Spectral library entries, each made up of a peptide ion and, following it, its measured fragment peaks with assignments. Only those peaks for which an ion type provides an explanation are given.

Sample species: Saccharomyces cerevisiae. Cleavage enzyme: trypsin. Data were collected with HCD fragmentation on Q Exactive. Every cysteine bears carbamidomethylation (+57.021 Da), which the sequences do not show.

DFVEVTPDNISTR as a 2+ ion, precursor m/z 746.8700
120.081 22 immonium F
175.118 20 y1
201.123 26 internal VT
229.118 38 internal VE
235.105 76 a2
263.103 100 b2
362.168 39 b3
491.217 26 b4
590.322 37 y5
705.353 6 y6
737.851 6 prec-18(2+)
802.412 96 y7
903.442 83 y8
1002.534 52 y9
1131.556 56 y10
1230.612 6 y11
Confidence: 0.90

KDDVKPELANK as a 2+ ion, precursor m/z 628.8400
129.102 100 y1-18
130.085 25 y1-17
147.112 13 y1
226.119 25 b2-18
227.102 10 b2-17
244.129 30 b2
261.155 24 y2
332.190 10 y3
359.153 8 b3
458.218 8 b4
586.314 9 b5
620.329 12 prec-17(2+)
671.377 35 y6
799.464 11 y7
Confidence: 0.90